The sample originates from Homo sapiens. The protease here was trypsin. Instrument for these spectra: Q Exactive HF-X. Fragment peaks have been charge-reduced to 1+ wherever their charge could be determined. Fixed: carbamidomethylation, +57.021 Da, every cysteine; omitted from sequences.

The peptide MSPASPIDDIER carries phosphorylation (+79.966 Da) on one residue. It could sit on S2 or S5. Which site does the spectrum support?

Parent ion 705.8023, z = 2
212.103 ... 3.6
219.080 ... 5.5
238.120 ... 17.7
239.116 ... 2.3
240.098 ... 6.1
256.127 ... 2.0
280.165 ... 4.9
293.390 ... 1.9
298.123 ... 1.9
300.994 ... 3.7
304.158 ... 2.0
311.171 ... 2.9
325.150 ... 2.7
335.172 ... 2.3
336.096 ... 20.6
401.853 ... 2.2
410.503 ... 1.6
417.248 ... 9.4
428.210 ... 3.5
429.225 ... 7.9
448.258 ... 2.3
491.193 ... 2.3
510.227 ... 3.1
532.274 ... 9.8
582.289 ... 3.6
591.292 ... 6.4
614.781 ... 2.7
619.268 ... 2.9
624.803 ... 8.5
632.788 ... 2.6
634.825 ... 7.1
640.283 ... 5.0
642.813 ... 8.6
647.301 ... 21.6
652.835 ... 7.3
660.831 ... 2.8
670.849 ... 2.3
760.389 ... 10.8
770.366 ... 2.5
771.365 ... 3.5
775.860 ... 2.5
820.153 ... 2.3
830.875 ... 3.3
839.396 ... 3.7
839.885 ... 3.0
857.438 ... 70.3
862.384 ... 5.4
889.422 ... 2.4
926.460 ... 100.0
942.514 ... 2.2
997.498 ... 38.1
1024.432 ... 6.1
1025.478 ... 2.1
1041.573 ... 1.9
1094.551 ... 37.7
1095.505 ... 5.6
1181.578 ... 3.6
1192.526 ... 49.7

The site that agrees with b2 at 219.080, y8 at 1024.432 and y10 at 1192.526 is S5 and not S2. The modification is assigned to S5: MSPAS[+79.9663]PIDDIER.

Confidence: 99%
Fragment assignments: 304.158 [y2], 417.248 [y3], 532.274 [y4], 647.301 [y5], 760.389 [y6], 857.438 [y7], 429.225 [y7++], 1024.432 [y8], 1192.526 [y10], 640.283 [y11++], 219.080 [b2], 926.460 [y8-H3PO4], 997.498 [y9-H3PO4], 1094.551 [y10-H3PO4], 1181.578 [y11-H3PO4], 591.292 [y11-H3PO4++], 298.123 [b3-H2O], 238.120 [int(SPA-H2O)], 256.127 [int(SPA)], 336.096 [int(PAS[+79.9663])]